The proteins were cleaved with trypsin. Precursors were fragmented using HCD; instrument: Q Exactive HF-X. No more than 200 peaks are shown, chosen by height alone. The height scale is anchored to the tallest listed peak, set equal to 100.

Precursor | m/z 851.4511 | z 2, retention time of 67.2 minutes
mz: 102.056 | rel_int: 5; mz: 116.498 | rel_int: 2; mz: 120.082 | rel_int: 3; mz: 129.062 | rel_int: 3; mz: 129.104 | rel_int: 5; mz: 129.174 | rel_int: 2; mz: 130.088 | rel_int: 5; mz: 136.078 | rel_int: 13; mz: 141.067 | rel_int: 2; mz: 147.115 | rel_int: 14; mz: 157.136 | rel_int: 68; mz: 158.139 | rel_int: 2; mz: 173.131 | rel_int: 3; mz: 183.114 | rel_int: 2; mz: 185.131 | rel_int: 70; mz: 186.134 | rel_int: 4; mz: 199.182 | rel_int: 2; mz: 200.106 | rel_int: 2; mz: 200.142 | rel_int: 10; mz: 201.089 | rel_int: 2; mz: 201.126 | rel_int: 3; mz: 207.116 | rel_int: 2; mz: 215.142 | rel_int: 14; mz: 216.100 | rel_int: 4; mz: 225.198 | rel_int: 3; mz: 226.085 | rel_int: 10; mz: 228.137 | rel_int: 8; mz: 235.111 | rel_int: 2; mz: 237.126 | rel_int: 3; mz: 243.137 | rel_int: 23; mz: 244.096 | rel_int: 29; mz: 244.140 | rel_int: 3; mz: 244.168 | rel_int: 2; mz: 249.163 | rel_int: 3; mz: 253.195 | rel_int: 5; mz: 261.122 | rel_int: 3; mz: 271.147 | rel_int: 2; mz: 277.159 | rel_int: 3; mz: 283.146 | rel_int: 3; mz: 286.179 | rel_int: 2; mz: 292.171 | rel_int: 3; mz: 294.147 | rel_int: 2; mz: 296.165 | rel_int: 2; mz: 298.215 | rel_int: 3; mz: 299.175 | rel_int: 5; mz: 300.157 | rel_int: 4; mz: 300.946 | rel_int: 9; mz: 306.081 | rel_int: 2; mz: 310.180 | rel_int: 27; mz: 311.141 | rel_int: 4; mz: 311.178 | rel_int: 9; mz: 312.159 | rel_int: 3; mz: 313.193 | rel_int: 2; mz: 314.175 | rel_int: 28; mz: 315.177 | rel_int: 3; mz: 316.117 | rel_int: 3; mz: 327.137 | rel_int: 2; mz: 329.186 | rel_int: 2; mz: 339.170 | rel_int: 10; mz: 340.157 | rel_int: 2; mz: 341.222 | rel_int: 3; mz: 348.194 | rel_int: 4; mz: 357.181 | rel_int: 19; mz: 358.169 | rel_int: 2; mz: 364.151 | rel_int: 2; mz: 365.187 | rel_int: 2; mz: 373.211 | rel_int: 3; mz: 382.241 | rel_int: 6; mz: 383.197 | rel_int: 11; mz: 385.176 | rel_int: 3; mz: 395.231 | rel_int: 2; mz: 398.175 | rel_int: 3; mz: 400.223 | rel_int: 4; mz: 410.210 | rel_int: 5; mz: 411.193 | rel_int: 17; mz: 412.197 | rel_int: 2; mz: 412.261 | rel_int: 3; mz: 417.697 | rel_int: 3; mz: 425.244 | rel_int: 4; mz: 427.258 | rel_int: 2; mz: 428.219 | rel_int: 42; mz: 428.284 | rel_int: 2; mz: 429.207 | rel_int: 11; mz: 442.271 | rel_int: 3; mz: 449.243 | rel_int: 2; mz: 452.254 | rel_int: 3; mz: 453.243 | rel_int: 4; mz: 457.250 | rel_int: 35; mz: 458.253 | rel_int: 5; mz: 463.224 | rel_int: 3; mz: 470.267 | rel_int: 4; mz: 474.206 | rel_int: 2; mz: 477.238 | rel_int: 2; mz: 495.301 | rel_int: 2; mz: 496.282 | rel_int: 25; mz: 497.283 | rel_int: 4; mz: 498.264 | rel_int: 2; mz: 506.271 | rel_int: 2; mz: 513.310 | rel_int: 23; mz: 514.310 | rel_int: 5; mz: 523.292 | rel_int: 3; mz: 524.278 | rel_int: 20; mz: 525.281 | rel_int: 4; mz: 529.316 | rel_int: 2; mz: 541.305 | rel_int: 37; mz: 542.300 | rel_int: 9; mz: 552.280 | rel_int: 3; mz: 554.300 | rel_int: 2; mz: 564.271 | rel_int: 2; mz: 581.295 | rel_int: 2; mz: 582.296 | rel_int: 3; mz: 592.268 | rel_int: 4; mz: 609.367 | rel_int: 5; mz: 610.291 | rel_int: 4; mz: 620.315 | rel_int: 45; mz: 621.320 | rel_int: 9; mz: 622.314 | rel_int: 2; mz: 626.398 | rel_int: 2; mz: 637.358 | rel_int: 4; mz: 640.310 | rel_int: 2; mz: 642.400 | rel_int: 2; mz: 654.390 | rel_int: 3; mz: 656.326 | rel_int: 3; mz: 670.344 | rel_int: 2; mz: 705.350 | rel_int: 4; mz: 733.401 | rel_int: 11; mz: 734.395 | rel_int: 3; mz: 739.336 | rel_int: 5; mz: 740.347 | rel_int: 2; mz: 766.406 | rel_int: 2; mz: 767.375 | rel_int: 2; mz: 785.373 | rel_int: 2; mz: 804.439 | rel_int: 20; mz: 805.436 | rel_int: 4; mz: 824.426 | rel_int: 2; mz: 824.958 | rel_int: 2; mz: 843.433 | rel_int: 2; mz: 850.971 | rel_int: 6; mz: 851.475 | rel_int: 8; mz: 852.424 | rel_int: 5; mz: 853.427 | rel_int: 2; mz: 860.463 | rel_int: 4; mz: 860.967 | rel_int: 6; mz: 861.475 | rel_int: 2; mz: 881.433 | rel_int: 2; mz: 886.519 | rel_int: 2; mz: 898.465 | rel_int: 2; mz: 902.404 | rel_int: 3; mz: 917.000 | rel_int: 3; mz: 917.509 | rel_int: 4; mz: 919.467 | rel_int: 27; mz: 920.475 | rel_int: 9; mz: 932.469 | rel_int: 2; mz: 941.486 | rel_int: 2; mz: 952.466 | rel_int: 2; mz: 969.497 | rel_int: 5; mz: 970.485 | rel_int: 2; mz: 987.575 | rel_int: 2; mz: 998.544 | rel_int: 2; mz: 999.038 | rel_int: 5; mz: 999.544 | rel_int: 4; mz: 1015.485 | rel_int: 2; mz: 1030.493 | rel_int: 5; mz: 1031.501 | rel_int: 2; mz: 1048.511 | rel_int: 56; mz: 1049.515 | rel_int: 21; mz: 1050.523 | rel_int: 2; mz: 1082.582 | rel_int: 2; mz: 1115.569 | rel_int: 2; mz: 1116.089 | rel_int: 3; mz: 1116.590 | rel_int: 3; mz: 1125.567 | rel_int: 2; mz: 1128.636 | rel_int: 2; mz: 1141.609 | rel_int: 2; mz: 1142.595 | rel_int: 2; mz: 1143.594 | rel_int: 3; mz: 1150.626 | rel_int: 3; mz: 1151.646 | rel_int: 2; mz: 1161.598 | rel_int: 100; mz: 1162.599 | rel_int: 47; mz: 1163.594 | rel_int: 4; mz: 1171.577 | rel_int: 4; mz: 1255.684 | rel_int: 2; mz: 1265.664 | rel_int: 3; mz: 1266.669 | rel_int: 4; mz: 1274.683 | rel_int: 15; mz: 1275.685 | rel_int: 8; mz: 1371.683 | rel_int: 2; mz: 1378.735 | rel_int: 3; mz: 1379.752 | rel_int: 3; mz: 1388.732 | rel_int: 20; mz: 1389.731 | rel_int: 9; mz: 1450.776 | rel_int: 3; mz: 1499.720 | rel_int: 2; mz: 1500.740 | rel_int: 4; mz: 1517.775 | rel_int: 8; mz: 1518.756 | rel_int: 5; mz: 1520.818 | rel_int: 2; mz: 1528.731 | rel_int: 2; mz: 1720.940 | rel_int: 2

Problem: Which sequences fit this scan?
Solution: ALENILEDAIYFYK (confidence 0.99)

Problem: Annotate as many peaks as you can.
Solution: y1 at 147.115, y2 at 310.180, y3 at 457.250, y4 at 620.315, y5 at 733.401, y6 at 804.439, y7 at 919.467, y8 at 1048.511, y9 at 1161.598, y10 at 1274.683, y11 at 1388.732, y12 at 1517.775, b2 at 185.131, b3 at 314.175, b4 at 428.219, b5 at 541.305, b6 at 654.390, b8 at 898.465, b9 at 969.497, b10 at 1082.582, y1-H2O at 129.104, y1-NH3 at 130.088, y2-H2O at 292.171, y8-H2O at 1030.493, y9-H2O at 1143.594, y12-NH3 at 1500.740, b3-H2O at 296.165, b4-H2O at 410.210, b4-NH3 at 411.193, b5-H2O at 523.292, b5-NH3 at 524.278, b6-NH3 at 637.358, b7-NH3 at 766.406, b8-NH3 at 881.433, b9-NH3 at 952.466, a2 at 157.136, a3 at 286.179, a4 at 400.223, a5 at 513.310, a6 at 626.398, internal NI-CO at 200.142, internal LE-CO at 215.142, internal EN-CO at 216.100, internal EN-H2O at 226.085, internal NI at 228.137, internal LE at 243.137, internal EN at 244.096, internal IY-CO at 249.163, internal IY at 277.159, internal YF-CO at 283.146, internal DAI at 300.157, internal YF at 311.141, internal EDA at 316.117, internal LEN-H2O at 339.170, internal NIL at 341.222, internal AIY at 348.194, internal LEN at 357.181, internal LEDA at 429.207, internal DAIY at 463.224, internal LENI at 470.267, internal YFY at 474.206, Imm-E at 102.056, Imm-F at 120.082, Imm-Y at 136.078, a2 isotope at 158.139, b2 isotope at 186.134, internal LE isotope at 244.140, b3 isotope at 315.177, b4-NH3 isotope at 412.197, y3 isotope at 458.253, a5 isotope at 514.310, b5-NH3 isotope at 525.281, y4 isotope at 621.320, y6 isotope at 805.436, y7 isotope at 920.475, y8-H2O isotope at 1031.501, y8 isotope at 1049.515, y8 2nd isotope at 1050.523, y9 isotope at 1162.599, y9 2nd isotope at 1163.594, y10 isotope at 1275.685, y11 isotope at 1389.731

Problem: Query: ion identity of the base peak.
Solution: mz=1161.598; ion=y9; description=the last 9 residues (LEDAIYFYK), charge 1+

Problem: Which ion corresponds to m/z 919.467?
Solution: m/z 919.467: y7, the last 7 residues (DAIYFYK), charge 1+.